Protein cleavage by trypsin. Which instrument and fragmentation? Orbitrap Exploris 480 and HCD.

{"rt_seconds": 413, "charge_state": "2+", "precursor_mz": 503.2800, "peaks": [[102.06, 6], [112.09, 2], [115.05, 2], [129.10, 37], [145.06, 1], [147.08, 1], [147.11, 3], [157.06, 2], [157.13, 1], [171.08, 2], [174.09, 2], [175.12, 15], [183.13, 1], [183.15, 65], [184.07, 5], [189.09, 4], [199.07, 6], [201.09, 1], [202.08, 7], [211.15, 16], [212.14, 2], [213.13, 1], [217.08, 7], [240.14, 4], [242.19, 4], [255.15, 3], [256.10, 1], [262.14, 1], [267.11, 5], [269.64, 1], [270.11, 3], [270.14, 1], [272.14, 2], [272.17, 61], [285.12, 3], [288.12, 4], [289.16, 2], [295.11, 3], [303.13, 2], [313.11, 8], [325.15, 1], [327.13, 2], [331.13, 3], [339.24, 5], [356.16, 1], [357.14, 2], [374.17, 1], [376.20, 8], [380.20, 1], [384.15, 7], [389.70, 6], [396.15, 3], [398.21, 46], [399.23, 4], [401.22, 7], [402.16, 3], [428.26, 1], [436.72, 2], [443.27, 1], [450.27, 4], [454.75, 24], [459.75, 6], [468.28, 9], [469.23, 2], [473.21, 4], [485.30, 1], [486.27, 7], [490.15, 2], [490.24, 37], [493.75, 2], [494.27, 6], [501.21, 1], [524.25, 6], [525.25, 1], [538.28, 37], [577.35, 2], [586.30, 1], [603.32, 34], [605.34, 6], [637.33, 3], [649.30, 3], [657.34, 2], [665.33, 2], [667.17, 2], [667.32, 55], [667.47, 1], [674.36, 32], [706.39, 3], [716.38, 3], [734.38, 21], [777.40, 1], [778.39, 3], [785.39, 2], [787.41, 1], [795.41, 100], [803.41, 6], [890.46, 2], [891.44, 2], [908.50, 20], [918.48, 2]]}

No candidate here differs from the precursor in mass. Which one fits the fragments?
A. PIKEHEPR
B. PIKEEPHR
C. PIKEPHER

Answer: A (PIKEHEPR).

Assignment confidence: firm
Assignments: 102.06 (imm. E); 112.09 (imm. R-NH3); 175.12 (y1); 183.15 (a2); 211.15 (b2); 242.19 (int. IK); 255.15 (y2-NH3); 267.11 (int. EH); 269.64 (y4^2); 272.17 (y2); 325.15 (y5-H2O^2); 339.24 (b3); 389.70 (y6-NH3^2); 396.15 (int. EHE); 398.21 (y6^2); 401.22 (y3); 450.27 (b4-H2O); 454.75 (y7^2); 468.28 (b4); 494.27 (parent-H2O^2); 524.25 (int. KEHE); 538.28 (y4); 577.35 (a5); 605.34 (b5); 649.30 (y5-H2O); 667.32 (y5); 706.39 (a6); 716.38 (b6-H2O); 734.38 (b6); 777.40 (y6-H2O); 778.39 (y6-NH3); 795.41 (y6); 908.50 (y7)